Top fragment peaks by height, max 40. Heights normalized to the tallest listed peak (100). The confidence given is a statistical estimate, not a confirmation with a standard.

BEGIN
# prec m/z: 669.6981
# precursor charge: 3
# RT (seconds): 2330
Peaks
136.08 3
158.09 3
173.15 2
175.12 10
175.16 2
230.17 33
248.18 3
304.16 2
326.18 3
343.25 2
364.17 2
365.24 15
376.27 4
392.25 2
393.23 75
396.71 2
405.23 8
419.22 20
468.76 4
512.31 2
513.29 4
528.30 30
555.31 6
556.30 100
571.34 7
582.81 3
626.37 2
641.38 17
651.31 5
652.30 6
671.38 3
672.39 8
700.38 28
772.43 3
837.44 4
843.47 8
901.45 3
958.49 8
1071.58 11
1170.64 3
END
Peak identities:
175.12,y1 +R
671.38,y7
772.43,y8 +T
843.47,y9 +A
958.49,y10 +D
1071.58,y11 +I
1170.64,y12 +V
343.25,b1 +(+229.16)-I
571.34,b3 +NN
700.38,b4 +E
837.44,b5 +H
419.22,b5++
468.76,b6++ +V
582.81,b8++ +ID
158.09,y1-NH3
326.18,y3-NH3
672.39,a4
230.17,whole tag
Plausible peptides: {"(+229.16)-INNEHVIDATLTGGPAR": 0.99}
PTMs: a TMT 6/10/11-plex tag on the N-terminus; Molecular formula: C83[13C]4H144N25[15N]O28; Precursor error: -1.2 ppm; Intensity explained: 35%; Bonds covered: 10 of 16; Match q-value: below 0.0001; Species: Homo sapiens; Precursor neutral mass: 2006.072 Da; Order not shown by the fragments: L11-A16

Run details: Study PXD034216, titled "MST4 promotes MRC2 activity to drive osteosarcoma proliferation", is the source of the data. The sample was sourced from Homo sapiens. Experimental condition: strain: SaOS-2; material: osteosarcoma cells; tmt mix: MST4 overexpression and empty vector control, three replicates each. Proteins were subjected to digestion with trypsin. Instrument: Orbitrap Fusion, HCD.